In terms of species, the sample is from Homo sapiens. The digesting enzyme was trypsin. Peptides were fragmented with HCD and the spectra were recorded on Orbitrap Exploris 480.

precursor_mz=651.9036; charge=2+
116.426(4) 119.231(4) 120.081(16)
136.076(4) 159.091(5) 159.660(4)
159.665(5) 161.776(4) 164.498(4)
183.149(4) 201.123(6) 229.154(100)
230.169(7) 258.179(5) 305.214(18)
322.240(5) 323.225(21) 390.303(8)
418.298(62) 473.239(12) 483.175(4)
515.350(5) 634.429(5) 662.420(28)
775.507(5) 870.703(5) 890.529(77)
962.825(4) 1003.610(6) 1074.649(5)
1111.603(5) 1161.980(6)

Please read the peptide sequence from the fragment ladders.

Converting the precursor at m/z 651.9036 (2+) to neutral mass gives 1301.793 Da.

b ladder as read from the N-terminus, with a proton (1.007) as the base:
b1 418.298: +417.291 = L/I with the terminal +304.21
b2 515.350: +97.052 = P
b3 662.420: +147.070 = F
b4 775.507: +113.087 = L/I
b5 890.529: +115.022 = D
b6 1003.610: +113.081 = L/I
b7 1074.649: +71.039 = A
From the end of the b ladder to the whole peptide (MH+, less water): 210.14 = perhaps L/I + P (order unknown)

What the steps support is (+304.21)-LPFLDLA<gap 210.14>; they leave the rest open. I and L are not distinguished.

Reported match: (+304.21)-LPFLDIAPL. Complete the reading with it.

- PL: calculated 210.137, observed 210.14
The peptide's calculated mass is 1301.792 Da.

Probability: 99%
Peaks accounted for:
- 120.081: imm(F)
- 229.154: y2
- 305.214: whole tag
- 390.303: a1
- 418.298: b1
- 473.239: internal PFLD
- 515.350: b2
- 634.429: a3
- 662.420: b3
- 775.507: b4
- 890.529: b5
- 1003.610: b6
- 1074.649: b7